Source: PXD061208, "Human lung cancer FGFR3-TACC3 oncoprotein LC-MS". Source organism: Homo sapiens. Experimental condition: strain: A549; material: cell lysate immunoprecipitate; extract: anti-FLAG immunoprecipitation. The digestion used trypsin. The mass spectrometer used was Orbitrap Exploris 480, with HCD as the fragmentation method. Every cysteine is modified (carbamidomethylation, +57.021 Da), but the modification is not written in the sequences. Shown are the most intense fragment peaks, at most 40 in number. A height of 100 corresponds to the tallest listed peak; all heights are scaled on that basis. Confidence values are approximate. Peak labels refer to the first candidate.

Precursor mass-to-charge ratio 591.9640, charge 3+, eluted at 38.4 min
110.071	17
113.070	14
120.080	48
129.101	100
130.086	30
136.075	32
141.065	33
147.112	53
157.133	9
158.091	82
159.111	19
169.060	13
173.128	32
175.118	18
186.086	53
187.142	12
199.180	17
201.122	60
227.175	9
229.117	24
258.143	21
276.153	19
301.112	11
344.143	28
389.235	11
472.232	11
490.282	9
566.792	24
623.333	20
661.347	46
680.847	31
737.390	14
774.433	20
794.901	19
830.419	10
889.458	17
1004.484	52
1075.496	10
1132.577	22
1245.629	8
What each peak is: 147.112 [y1 +K], 276.153 [y2 +E], 389.235 [y3 +L], 490.282 [y4 +T], 661.347 [y6 +GN], 774.433 [y7 +L], 889.458 [y8 +D], 1004.484 [y9 +D], 1132.577 [y10 +K], 566.792 [y10++], 623.333 [y11++ +L], 680.847 [y12++ +D], 737.390 [y13++ +I], 794.901 [y14++ +D], 830.419 [y15++ +A], 186.086 [b2 +NA], 301.112 [b3 +D], 129.101 [y1-H2O], 130.086 [y1-NH3], 258.143 [y2-H2O], 169.060 [b2-NH3], 158.091 [a2], 201.122 [internal-DI-CO], 229.117 [internal-DI], 344.143 [internal-DID]
Best match: NADIDLKDDLGNTLEK
Conf.: very high, 99%
Modified residues: none
Calculated monoisotopic mass: 1772.8792 Da
Mass error: -5.1 ppm
Source protein: Isoform 2 of Core histone macro-H2A.1 (MACROH2A1, O75367-1)
Protein's organism: Homo sapiens
Order taken from the database: G11-N12